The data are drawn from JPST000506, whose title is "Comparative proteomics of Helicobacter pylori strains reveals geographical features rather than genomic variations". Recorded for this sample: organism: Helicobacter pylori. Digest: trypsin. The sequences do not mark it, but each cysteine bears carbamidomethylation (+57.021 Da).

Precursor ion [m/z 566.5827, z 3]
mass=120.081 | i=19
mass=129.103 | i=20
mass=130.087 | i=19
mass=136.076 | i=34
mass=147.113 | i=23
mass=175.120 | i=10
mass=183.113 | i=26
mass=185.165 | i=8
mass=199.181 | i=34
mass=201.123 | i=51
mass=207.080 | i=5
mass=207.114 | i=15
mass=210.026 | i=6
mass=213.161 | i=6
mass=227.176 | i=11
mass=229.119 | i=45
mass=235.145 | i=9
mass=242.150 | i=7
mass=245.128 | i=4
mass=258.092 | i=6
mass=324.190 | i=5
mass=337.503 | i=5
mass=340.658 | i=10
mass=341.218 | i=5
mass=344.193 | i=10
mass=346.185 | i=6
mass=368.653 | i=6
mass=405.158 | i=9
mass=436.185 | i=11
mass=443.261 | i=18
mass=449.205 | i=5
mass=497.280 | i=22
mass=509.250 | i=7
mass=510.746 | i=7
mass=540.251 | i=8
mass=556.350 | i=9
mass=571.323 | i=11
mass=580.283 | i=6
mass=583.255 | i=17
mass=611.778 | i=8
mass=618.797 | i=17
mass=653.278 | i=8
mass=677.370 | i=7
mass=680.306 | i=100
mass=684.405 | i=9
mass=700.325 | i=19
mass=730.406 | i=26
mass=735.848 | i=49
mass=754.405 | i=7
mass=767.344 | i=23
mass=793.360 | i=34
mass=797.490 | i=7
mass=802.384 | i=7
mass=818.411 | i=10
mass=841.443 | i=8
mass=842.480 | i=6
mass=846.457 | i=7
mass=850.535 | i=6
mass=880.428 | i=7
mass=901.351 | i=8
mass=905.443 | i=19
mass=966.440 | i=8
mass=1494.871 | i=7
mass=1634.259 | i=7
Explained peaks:
147.11  y1
436.19  y3
583.26  y4
680.31  y5
340.66  y5(2+)
767.34  y6
880.43  y7
129.10  y1-18
130.09  y1-17
653.28  b6-18
207.08  a2
405.16  int(PFC)
120.08  imm(F)
Leading candidate: M(ox)SLEHGM(ox)ISPFCEK (fairly high)
Modified residues: oxidation on M1 and oxidation on M7 | Precursor mass error: +0.2 ppm | Explained intensity: 28% | Bond coverage: 6 of 13 | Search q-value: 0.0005 | Protein's organism: Helicobacter pylori